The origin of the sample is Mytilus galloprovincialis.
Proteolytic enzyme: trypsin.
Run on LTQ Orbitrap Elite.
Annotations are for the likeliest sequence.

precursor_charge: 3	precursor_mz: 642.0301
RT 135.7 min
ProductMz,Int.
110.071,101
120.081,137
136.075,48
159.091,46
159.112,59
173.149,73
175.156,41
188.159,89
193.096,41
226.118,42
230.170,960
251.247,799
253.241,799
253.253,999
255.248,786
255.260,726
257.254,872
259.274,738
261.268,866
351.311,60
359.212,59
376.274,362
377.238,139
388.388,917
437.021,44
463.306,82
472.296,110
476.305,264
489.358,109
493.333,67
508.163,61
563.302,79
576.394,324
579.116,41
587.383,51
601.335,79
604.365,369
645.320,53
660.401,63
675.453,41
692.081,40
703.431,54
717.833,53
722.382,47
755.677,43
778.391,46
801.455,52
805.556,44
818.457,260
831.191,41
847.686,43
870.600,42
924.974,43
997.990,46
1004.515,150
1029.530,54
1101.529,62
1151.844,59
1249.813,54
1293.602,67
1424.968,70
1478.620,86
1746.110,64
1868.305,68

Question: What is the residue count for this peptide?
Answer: Number of residues: 14.

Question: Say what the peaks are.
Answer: 376.274 is y1 +K[TMT6plex] | 489.358 is y2 +L | 576.394 is y3 +S | 675.453 is y4 +V | 377.238 is b1 +[TMT6plex]-F | 476.305 is b2 +V | 604.365 is b3 +Q | 703.431 is b4 +V | 818.457 is b5 +D | 1004.515 is b7 +AD | 120.081 is Imm-F | 230.170 is cleaved tag

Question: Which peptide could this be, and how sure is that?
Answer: [TMT6plex]-FVQVDADTGSVSLK[TMT6plex] (confident, 99%)

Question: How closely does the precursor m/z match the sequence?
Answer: The calculated m/z comes out at 642.0312, for an error of -1.8 ppm.

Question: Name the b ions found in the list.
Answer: b1, b2, b3, b4, b5 and b7.